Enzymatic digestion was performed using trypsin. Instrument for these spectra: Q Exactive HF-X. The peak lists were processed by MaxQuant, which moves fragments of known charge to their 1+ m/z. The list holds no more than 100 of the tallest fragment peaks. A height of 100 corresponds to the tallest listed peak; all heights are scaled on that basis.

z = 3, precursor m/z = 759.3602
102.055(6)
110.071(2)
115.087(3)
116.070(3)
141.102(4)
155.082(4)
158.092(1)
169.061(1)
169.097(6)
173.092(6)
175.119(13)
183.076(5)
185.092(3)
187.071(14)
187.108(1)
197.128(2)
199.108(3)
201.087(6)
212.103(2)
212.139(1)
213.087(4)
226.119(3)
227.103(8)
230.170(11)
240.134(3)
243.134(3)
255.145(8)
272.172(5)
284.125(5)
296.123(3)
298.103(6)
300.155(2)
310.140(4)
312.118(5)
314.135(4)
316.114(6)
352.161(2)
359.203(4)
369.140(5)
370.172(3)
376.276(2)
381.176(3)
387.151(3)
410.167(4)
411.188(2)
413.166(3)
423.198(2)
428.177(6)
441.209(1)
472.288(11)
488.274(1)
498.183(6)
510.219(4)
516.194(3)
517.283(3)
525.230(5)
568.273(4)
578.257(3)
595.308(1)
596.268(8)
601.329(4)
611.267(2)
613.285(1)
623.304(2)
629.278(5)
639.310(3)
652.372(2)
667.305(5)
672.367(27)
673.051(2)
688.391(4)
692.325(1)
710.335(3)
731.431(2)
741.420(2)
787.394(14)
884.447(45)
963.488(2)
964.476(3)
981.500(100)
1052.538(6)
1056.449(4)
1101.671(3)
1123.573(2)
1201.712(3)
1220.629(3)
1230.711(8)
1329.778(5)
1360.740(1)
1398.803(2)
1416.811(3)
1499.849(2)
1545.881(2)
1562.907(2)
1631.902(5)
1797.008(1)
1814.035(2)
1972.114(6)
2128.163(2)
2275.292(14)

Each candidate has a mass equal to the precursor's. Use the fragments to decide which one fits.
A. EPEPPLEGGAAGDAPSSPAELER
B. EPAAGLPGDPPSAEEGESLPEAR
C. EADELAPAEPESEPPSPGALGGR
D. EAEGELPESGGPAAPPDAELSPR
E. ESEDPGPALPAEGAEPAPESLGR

Answer: D
Per candidate, the matched b and y ions number 2 for A, 3 for B, 4 for C, 17 for D and 1 for E.

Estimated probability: 99%
Fragment matches: y1 (175.119), y2 (272.172), y3 (359.203), y4 (472.288), y5 (601.329), y6 (672.367), y7 (787.394), y8 (884.447), y9 (981.500), y10 (1052.538), y11 (1123.573), y12 (1220.629), b2 (201.087), b4 (387.151), b5 (516.194), b6 (629.278), b11 (1056.449), y1-NH3 (158.092), y2-NH3 (255.145), y9-H2O (963.488), y9-NH3 (964.476), b2-H2O (183.076), b3-H2O (312.118), b4-H2O (369.140), b5-H2O (498.183), b6-H2O (611.267), a1 (102.055), a2 (173.092), internal-PA-CO (141.102), internal-GP (155.082), internal-EG-H2O (169.061), internal-PA (169.097), internal-SP (185.092), internal-EG (187.071), internal-PE-CO (199.108), internal-GGP (212.103), internal-PD (213.087), internal-GPA (226.119), internal-PE (227.103), internal-PAA (240.134), internal-EL (243.134), internal-PDA (284.125), internal-PES-H2O (296.123), internal-EGE-H2O (298.103), internal-GEL (300.155), internal-PPD (310.140), internal-PES (314.135), internal-EGE (316.114), internal-APPD (381.176), internal-PDAE (413.166), internal-PESGG (428.177), internal-PPDAE (510.219), internal-PESGGP (525.230), internal-PDAELS (613.285), internal-PPDAEL (623.304)